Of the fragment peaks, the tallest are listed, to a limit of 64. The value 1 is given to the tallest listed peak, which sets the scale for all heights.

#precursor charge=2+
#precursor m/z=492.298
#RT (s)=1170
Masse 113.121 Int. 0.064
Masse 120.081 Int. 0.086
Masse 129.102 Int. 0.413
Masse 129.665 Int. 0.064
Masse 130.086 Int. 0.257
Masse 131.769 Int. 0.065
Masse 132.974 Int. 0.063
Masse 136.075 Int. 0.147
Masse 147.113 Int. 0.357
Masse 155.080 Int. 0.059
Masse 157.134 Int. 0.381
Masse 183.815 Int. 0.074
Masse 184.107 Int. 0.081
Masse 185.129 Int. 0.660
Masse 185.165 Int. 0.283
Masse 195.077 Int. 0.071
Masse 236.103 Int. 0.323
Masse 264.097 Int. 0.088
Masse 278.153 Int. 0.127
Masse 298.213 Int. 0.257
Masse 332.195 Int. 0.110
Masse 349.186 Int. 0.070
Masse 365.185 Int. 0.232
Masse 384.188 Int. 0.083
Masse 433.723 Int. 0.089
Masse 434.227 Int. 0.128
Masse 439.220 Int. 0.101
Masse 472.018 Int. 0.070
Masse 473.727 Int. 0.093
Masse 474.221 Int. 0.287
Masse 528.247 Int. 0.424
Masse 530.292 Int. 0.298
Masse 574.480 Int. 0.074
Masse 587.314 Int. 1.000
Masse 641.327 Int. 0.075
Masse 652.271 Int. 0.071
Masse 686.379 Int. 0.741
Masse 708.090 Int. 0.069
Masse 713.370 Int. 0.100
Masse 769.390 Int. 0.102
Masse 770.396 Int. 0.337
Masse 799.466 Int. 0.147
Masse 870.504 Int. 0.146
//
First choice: IAIVGPTGAGK - 0.99
Theoretical neutral mass: 982.5811 Da; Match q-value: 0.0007; Observed mass: 982.581 Da; Order not shown by the fragments: P6-T7, G8-G10
Assigned peaks:
| m/z | ion |
|---|---|
| 129.102 | y1-H2O |
| 130.086 | y1-NH3 |
| 147.113 | y1 |
| 155.080 | int. GP |
| 157.134 | a2 |
| 185.129 | b2 |
| 298.213 | b3 |
| 332.195 | y4 |
| 384.188 | int. PTGAG |
| 530.292 | y6 |
| 587.314 | y7 |
| 686.379 | y8 |
| 799.466 | y9 |
| 870.504 | y10 |

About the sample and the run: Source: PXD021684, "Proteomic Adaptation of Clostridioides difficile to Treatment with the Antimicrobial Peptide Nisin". Sampled organism(s): Clostridioides difficile 630. Sample conditions: strain: 630Δerm; genotype: wild type; material: cells; medium: brain heart infusion; treatment: none (control, before nisin); time: 0 min; extract: membrane fraction; method: Q Exactive, top10 DDA. Proteins were digested with trypsin. MS2 fragmentation method: HCD.